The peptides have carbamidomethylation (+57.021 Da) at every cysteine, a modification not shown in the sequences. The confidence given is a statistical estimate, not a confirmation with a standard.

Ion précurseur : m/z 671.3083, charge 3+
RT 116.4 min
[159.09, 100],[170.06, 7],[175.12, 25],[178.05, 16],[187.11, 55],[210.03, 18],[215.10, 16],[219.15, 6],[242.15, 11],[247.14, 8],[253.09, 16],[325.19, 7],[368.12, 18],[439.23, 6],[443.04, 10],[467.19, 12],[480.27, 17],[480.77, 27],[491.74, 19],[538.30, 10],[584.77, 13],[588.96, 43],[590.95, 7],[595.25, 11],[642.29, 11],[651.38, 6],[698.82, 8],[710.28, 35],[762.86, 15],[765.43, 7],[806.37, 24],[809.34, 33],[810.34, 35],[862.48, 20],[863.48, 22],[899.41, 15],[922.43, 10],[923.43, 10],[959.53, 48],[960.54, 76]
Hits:
* DVWSQIDADYRSSNAER, probability 0.99
Modified residues: none
Elemental formula: C84H126N26O32
Calculated mass: 2010.9031 Da
Explained intensity: 35%
Bonds covered: 8 of 16
Taxon: Leishmania tarentolae
Residues the ladder does not order: D1-V2, A8-D9, Y10-E16
Annotated peaks:
- 175.12: y1 +R
- 491.74: y8++
- 584.77: y10++ +AD
- 642.29: y11++ +D
- 698.82: y12++ +I
- 762.86: y13++ +Q
- 806.37: y14++ +S
- 899.41: y15++ +W
- 215.10: b2 +DV
- 187.11: a2
- 159.09: W immonium
Another precursor seems to contribute: DHDVQDVLQPPNLVTYR (3+), giving b2 253.09, b3 368.12, y3 439.23, b4 467.19, y4 538.30, b5 595.25, y5 651.38, b6 710.28, y6 765.43, b7 809.34, y7 862.48, b8 922.43, y8 959.53

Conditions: The study covers Leishmania tarentolae and Trypanosoma cruzi cruzi. Digestion of the proteins employed trypsin. Instrument: Q Exactive (fragmentation by HCD).